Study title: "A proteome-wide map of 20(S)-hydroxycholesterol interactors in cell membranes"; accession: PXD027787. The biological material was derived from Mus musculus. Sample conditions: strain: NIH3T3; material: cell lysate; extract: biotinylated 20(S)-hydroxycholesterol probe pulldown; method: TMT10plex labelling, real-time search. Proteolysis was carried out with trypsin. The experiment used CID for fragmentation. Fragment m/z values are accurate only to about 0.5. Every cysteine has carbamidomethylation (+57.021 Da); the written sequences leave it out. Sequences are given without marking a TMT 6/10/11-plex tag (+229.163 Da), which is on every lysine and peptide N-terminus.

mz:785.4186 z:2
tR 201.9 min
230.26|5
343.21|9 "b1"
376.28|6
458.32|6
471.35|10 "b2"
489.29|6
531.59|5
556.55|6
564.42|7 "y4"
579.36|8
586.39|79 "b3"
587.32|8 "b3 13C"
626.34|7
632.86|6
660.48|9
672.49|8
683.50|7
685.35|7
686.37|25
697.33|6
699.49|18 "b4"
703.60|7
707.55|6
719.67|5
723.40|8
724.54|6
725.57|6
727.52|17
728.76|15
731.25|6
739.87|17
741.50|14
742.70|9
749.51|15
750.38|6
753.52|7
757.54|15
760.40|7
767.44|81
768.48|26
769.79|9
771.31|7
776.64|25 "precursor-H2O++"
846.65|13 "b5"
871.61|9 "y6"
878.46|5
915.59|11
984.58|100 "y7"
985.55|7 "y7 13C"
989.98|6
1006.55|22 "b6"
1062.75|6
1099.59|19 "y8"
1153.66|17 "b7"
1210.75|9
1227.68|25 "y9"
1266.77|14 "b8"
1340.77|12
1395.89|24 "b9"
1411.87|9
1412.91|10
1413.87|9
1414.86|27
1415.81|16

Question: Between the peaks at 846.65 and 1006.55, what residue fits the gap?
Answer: Here the gap is 159.90, a match for cysteine (C) with carbamidomethylation with its residue mass of 160.03.

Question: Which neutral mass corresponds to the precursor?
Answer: It is 1568.823 Da, since (m/z − 1.00728) × 2 gives that value.

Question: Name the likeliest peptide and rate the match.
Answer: LQDLFCFLER
Match confidence: secure
Lower-ranked matches: -

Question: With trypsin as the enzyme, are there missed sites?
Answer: The peptide contains none.

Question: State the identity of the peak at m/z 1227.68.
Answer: m/z 1227.68, ion y9, the last 9 residues (QDLFCFLER), charge 1+.

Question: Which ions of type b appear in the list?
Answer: b1, b2, b3, b4, b5, b6, b7, b8 and b9.